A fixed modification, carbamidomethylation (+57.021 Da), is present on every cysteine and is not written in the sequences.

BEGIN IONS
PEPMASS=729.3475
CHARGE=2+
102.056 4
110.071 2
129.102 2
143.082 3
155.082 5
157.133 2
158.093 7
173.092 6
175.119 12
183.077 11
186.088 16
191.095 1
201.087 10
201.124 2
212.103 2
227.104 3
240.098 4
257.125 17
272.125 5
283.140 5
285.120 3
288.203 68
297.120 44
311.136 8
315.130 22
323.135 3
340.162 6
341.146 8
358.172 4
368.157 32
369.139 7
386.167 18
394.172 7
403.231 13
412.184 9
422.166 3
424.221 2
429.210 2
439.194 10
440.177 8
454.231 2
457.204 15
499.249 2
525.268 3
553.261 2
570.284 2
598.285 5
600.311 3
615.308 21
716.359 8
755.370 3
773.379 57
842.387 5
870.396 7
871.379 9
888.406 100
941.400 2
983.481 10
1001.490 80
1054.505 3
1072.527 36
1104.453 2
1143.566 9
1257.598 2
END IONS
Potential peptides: {"EANAALN[Deamidated]GTPDDLR": "99%"}
Modifications: deamidation on N7
Elemental formula: C59H96N18O25
Monoisotopic mass: 1456.6794 Da
Mass error: +0.7 ppm
Bond coverage: 11 of 13
From protein: Chemotaxis protein (SRIMR7_24215, A0ABY3Z641)
Position in protein: 78-91
Organism: Streptomyces rimosus
Assignments: 888.406 [y8] | 1001.490 [y9] | 288.203 [y2] | 773.379 [y7] | 297.120 [b3-H2O] | 1072.527 [y10] | 368.157 [b4-H2O] | 315.130 [b3] | 615.308 [y5] | 386.167 [b4] | 257.125 [int(ANA)] | 186.088 [int(AN)] | 457.204 [b5] | 403.231 [y3] | 175.119 [y1] | 183.077 [b2-H2O] | 983.481 [y9-H2O] | 201.087 [b2] | 439.194 [b5-H2O] | 871.379 [y8-NH3] | 1143.566 [y11] | 440.177 [b5-NH3] | 716.359 [y6] | 158.093 [y1-NH3] | 369.139 [b4-NH3] | 870.396 [y8-H2O] | 173.092 [a2] | 598.285 [y5-NH3] | 358.172 [a4] | 102.056 [a1] | 143.082 [int(AA)] | 755.370 [y7-H2O] | 429.210 [a5] | 1257.598 [y12] | 570.284 [b6] | 553.261 [b6-NH3]

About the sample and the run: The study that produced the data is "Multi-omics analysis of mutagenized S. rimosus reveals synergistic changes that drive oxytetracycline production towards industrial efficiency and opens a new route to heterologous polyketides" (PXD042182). The biological material was derived from Streptomyces rimosus subsp. rimosus. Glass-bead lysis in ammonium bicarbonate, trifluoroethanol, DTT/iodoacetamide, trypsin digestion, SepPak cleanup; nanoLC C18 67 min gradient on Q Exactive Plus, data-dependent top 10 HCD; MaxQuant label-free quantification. The sample: material: cells. Protein digestion was performed with trypsin. The software merged each recognised isotope cluster into one peak at charge 1.